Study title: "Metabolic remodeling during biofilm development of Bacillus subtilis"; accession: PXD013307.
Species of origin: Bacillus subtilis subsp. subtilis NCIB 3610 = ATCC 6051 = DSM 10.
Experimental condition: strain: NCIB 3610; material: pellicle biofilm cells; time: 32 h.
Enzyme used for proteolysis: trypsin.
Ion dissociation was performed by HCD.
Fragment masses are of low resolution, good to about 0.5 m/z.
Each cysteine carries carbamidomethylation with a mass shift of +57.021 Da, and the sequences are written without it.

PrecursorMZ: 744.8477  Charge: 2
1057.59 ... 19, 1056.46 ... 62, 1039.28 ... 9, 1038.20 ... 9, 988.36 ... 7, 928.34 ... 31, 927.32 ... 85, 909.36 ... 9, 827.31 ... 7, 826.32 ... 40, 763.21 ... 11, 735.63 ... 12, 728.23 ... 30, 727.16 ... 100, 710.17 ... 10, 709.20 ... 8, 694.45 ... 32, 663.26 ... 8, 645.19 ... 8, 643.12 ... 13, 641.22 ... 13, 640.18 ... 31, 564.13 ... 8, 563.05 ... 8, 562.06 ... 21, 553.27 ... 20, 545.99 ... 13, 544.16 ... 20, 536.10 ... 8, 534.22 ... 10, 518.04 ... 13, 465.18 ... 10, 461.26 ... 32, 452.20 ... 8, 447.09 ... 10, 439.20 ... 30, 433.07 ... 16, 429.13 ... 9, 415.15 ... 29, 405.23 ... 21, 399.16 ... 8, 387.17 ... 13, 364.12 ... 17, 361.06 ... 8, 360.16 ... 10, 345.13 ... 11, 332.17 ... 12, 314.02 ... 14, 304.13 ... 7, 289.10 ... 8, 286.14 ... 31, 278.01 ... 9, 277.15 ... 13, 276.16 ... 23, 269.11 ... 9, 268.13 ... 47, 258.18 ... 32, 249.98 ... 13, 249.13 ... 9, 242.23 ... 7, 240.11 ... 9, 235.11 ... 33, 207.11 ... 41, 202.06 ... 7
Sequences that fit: {"TPSFETVSSNYEK": "99%"}
PTMs: none; Molecular formula: C65H97N15O25; Explained intensity: 68%; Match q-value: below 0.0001; Protein match: Anthranilate synthase component 1 (trpE, P03963); Stretches of unproven order: P2-S3, E12-K13
Labelled peaks:
258.18  a3
268.13  b3-H2O
276.16  y2
286.14  b3
364.12  y6 2+
405.23  a4
415.15  b4-H2O
433.07  b4
439.20  y3
534.22  a5
536.10  y4-NH3
544.16  b5-H2O
553.27  y4
562.06  b5
563.05  b5 M+1
640.18  y5
641.22  y5 M+1
645.19  b6-H2O
663.26  b6
694.45  y12 2+
709.20  y6-H2O
710.17  y6-NH3
727.16  y6
728.23  y6 M+1
735.63  prec-H2O 2+
826.32  y7
827.31  y7 M+1
909.36  y8-H2O
927.32  y8
928.34  y8 M+1
1056.46  y9
1057.59  y9 M+1